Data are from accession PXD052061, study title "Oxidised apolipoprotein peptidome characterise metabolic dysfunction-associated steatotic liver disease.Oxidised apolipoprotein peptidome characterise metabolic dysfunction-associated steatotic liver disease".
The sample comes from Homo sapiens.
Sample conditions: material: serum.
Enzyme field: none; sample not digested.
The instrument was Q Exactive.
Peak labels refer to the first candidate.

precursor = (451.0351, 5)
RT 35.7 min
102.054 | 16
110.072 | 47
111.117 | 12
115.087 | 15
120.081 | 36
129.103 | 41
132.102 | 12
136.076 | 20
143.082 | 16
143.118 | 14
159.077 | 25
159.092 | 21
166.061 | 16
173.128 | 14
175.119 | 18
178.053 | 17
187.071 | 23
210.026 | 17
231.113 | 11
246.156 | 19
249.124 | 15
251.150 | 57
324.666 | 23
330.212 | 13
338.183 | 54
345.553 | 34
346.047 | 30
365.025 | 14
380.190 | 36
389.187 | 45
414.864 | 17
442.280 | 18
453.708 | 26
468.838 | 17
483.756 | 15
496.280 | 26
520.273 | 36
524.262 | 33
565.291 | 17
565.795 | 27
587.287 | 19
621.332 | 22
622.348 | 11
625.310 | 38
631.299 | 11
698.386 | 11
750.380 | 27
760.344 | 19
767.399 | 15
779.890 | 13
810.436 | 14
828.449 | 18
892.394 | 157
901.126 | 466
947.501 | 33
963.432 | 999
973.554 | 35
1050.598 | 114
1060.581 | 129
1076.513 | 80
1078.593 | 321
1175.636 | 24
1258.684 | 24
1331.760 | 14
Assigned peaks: 102.054 [immonium E] | 110.072 [immonium H] | 159.077 [internal-GE-CO] | 187.071 [internal-GE] | 246.156 [y2] | 251.150 [b2] | 324.666 [y5++] | 380.190 [b3] | 389.187 [y6++] | 453.708 [y7++] | 496.280 [b8++] | 587.287 [y10++] | 621.332 [b5] | 631.299 [y5-NH3] | 750.380 [b6] | 760.344 [y6-NH3] | 963.432 [y8] | 973.554 [b8-H2O] | 1050.598 [a9] | 1060.581 [b9-H2O] | 1076.513 [y9] | 1078.593 [b9] | 1175.636 [b10]
Call: LHELQEKLSPLGEEMRDRA
Reliability: 99%
Modified residues: none
Chemical formula: C95H159N29O32S
Monoisotopic mass: 2250.1427 Da
Precursor error: -1.6 ppm
Intensity explained: 60%
Bond coverage: 12 of 18
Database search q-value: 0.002
Source protein: Apolipoprotein A-I (APOA1, P02647)